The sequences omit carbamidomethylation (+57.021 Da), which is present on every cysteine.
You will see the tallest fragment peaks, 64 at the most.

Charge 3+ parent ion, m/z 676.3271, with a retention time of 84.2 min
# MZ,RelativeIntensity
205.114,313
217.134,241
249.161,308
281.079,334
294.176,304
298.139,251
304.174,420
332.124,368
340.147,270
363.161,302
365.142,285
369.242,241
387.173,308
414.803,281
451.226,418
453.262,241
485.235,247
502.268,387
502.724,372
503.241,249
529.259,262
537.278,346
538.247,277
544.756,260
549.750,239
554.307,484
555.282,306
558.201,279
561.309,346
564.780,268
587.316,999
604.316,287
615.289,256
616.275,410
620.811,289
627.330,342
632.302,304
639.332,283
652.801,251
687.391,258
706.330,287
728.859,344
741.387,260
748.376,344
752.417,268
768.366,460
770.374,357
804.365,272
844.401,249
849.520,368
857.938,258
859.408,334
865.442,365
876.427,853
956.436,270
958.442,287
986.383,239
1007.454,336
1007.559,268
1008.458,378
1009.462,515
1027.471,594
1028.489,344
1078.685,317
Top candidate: TLLQMVGDAAAGMEYLESK
How sure: 90%
Could also be: none close
Modifications: none
Calculated mass: 2025.9751 Da
Precursor mass error: -7.7 ppm
Bond coverage: 6 of 18
Species: Homo sapiens
Fragment matches:
587.316: b_5
1027.471: y_9
1009.462: y_9-H2O
768.366: y_6
639.332: y_5
956.436: y_8
549.750: y_10^2+

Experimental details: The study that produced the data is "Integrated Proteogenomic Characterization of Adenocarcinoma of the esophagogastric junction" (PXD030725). Sample: Homo sapiens. The sample: material: esophagogastric junction tissue. Cleaved with trypsin. Instrument for these spectra: autoflex.